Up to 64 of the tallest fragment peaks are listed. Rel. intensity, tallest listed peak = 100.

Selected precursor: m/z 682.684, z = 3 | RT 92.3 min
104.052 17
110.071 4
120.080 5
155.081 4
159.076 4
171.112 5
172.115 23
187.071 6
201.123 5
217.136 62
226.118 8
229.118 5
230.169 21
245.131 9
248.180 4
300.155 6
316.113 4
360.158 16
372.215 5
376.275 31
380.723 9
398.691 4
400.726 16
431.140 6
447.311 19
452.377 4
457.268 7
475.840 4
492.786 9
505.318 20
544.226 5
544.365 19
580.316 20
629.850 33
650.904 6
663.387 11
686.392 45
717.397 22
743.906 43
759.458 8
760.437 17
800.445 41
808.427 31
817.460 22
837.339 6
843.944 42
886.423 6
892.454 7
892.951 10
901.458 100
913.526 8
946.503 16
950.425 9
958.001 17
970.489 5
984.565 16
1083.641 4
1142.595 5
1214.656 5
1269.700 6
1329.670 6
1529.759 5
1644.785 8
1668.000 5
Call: MLDAEDIVNTARPDEK[TMT6plex], high
Modified residues: a TMT 6/10/11-plex tag on K16 | Chemical formula: C83[13C]4H145N22[15N]O31S | Theoretical neutral mass: 2045.0302 Da | Bond coverage: 11 of 15 | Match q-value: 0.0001 | Protein: Actinin alpha 4 (ACTN4, A0ABI8AA22) | Measured neutral mass: 2045.030 Da | Stretches of unproven order: N9-R12, P13-D14
Explained peaks:
104.052 17 imm. M
110.071 4 unassigned
120.080 5 unassigned
155.081 4 unassigned
159.076 4 int(DA-28)
171.112 5 unassigned
172.115 23 unassigned
187.071 6 int(DA)
201.123 5 int(LD-28)
217.136 62 a2
226.118 8 unassigned
229.118 5 int(LD)
230.169 21 intact tag
245.131 9 b2
248.180 4 unassigned
300.155 6 int(LDA)
316.113 4 int(DAE)
360.158 16 b3
372.215 5 unassigned
376.275 31 y1
380.723 9 unassigned
398.691 4 unassigned
400.726 16 unassigned
431.140 6 int(DAED)
447.311 19 unassigned
452.377 4 unassigned
457.268 7 unassigned
475.840 4 unassigned
492.786 9 unassigned
505.318 20 y2
544.226 5 unassigned
544.365 19 unassigned
580.316 20 y8^2
629.850 33 y9^2
650.904 6 unassigned
663.387 11 unassigned
686.392 45 y10^2
717.397 22 y4
743.906 43 y11^2
759.458 8 unassigned
760.437 17 unassigned
800.445 41 unassigned
808.427 31 y12^2
817.460 22 unassigned
837.339 6 unassigned
843.944 42 y13^2
886.423 6 unassigned
892.454 7 y14-18^2
892.951 10 y14-17^2
901.458 100 y14^2
913.526 8 unassigned
946.503 16 unassigned
950.425 9 unassigned
958.001 17 y15^2
970.489 5 unassigned
984.565 16 unassigned
1083.641 4 unassigned
1142.595 5 y8-17
1214.656 5 unassigned
1269.700 6 unassigned
1329.670 6 unassigned
1529.759 5 unassigned
1644.785 8 unassigned
1668.000 5 unassigned

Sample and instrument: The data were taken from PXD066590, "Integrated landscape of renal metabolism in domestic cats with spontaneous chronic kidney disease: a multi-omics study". Species of origin: Felis catus. Sample details: material: kidney cortex. Digestion was done with trypsin. The mass spectrometer was Orbitrap Fusion Lumos.